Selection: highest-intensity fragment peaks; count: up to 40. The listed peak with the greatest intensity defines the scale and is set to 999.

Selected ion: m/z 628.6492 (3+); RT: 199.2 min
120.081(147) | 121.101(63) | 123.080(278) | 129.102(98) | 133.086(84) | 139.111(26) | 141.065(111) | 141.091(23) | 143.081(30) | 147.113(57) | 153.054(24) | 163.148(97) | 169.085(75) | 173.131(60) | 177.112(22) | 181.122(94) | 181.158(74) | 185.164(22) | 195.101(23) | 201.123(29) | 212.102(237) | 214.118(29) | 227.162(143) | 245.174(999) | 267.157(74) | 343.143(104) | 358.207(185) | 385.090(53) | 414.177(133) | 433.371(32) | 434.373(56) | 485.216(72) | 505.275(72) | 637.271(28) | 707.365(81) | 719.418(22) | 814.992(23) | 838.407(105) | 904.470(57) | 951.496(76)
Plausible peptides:
* [Carbamyl]-PAMAATSFILMTTFPNK	secure
Modifications: carbamylation on the N-terminus; Theoretical neutral mass: 1882.9321 Da; Share of listed intensity explained: 37%; Backbone bonds with an ion: 11 of 16; Protein: NSFL1 cofactor p47 (NSFL1C, Q9UNZ2); Protein positions: 330-346; Taxon: Homo sapiens; Observed mass: 1882.926 Da; Residues whose order the peaks leave open: T6-I9, P15-N16
Assignments: 120.081 (Imm-F), 129.102 (y_1-H2O+), 141.065 (b_1+), 147.113 (y_1+), 212.102 (b_2+), 343.143 (b_3+), 358.207 (y_3+), 414.177 (b_4+), 485.216 (b_5+), 505.275 (y_4+), 707.365 (y_6+), 838.407 (y_7+), 951.496 (y_8+)

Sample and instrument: Organism of origin: Homo sapiens. Recorded for this sample: run type: fraction series; strain: HEK293; material: cells; dose: 1 mg peptide; fraction: 04. Proteins were digested with trypsin. Fragmented using HCD.